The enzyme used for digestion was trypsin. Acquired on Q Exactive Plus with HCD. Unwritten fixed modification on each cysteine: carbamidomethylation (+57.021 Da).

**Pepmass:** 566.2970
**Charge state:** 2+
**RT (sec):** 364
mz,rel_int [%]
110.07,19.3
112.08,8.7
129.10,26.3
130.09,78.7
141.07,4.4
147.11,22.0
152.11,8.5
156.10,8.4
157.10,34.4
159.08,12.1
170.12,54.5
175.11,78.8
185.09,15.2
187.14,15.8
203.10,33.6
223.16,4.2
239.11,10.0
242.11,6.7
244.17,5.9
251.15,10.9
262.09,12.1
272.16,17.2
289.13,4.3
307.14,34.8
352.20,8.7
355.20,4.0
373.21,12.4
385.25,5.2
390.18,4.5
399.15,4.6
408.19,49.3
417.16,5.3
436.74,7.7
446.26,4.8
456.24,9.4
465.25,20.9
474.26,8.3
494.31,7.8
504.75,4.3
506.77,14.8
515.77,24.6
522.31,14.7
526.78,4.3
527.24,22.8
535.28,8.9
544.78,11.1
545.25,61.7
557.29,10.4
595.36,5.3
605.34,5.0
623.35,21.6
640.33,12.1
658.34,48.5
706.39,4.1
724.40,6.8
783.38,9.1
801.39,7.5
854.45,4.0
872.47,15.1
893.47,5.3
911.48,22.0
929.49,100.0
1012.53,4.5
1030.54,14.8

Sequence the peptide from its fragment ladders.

A precursor at m/z 566.2970 with charge 2+ means a neutral mass of 1130.579 Da.

y series | from C-terminus | start H2O + H+ (19.018):
y1 147.11: +128.09 = K
y2 307.14: +160.03 = C(+57.02)
y3 408.19: +101.05 = T
y4 545.25: +137.06 = H
y5 658.34: +113.09 = L/I
y? 872.47: +214.13 = a gap that fits L/I + T (order open)
y? 929.49: +57.02 = G
y? 1030.54: +101.05 = T
Subtract the last y ion from the whole peptide (MH+): 101.05 = T

b ions in order from the N-terminus, measured from a proton (1.007):
b2 203.10: +202.09 = a gap that fits A + M, or T + T (order open)
b? 474.26: +271.16 = a gap, left open
b? 724.40: +250.14 = a gap that fits H + L/I (order open)
From: last b ion; to: whole peptide (MH+ - H2O); difference: 389.18 = a gap, left open

From these steps alone: TTG[gap 214.13]LHTCK. L = Leu or Ile.

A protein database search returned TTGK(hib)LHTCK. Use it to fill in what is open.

214.13 Da is K(hib), whose residues add up to 214.132.
Whole peptide: calculated 1130.575 Da, measured 1130.579.

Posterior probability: 90%
Labelled peaks: 110.07: immonium H, 129.10: y1-H2O, 130.09: y1-NH3, 141.07: internal TG-H2O, 147.11: y1, 159.08: internal TG, 175.11: a2, 185.09: b2-H2O, 203.10: b2, 223.16: internal LH-CO, 239.11: internal HT, 242.11: b3-H2O, 244.17: internal GK(hib)-CO, 251.15: internal LH, 262.09: internal TC, 272.16: internal GK(hib), 289.13: y2-H2O, 307.14: y2, 352.20: internal LHT, 355.20: internal TGK(hib)-H2O, 373.21: internal TGK(hib), 385.25: internal GK(hib)L, 390.18: y3-H2O, 399.15: internal HTC, 408.19: y3, 436.74: y6(2+), 446.26: a4, 456.24: b4-H2O, 465.25: y7(2+), 474.26: b4, 506.77: y8-H2O(2+), 515.77: y8(2+), 522.31: internal GK(hib)LH, 527.24: y4-H2O, 545.25: y4, 557.29: precursor-H2O(2+), 640.33: y5-H2O, 658.34: y5, 706.39: b6-H2O, 724.40: b6, 854.45: y6-H2O, 872.47: y6, 911.48: y7-H2O, 929.49: y7, 1012.53: y8-H2O, 1030.54: y8